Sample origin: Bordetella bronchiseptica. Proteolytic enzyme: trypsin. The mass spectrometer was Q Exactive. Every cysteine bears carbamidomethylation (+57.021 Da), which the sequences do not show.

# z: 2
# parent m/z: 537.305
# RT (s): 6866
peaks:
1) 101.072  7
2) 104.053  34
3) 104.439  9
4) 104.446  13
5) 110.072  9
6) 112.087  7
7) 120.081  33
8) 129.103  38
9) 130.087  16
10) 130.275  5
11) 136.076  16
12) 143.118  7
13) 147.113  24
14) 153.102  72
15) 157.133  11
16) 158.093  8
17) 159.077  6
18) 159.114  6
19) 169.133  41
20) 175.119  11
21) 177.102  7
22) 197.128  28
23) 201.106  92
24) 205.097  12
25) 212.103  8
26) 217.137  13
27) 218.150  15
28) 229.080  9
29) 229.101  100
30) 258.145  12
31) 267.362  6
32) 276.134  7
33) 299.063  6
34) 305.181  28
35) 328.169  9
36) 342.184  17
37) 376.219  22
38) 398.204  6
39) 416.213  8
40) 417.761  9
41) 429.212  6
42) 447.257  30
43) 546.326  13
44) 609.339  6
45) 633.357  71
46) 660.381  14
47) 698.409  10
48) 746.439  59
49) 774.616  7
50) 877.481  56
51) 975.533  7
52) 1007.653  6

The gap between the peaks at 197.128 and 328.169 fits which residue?
Observed difference: 131.041. Matching residue: methionine (M). Residue mass: 131.040.

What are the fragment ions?
104.053 imm. M | 129.103 y1-H2O | 130.087 y1-NH3 | 147.113 y1 | 159.077 int(AS) | 169.133 a2 | 197.128 b2 | 201.106 int(PM-CO) | 218.150 y2 | 229.101 int(PM) | 258.145 int(SVA) | 305.181 y3 | 328.169 b3 | 342.184 int(PMI) | 376.219 y4 | 447.257 y5 | 546.326 y6 | 609.339 b6-H2O | 633.357 y7 | 746.439 y8 | 877.481 y9

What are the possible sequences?
VPMISVAASAK
Posterior probability: 99%

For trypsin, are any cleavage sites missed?
None present.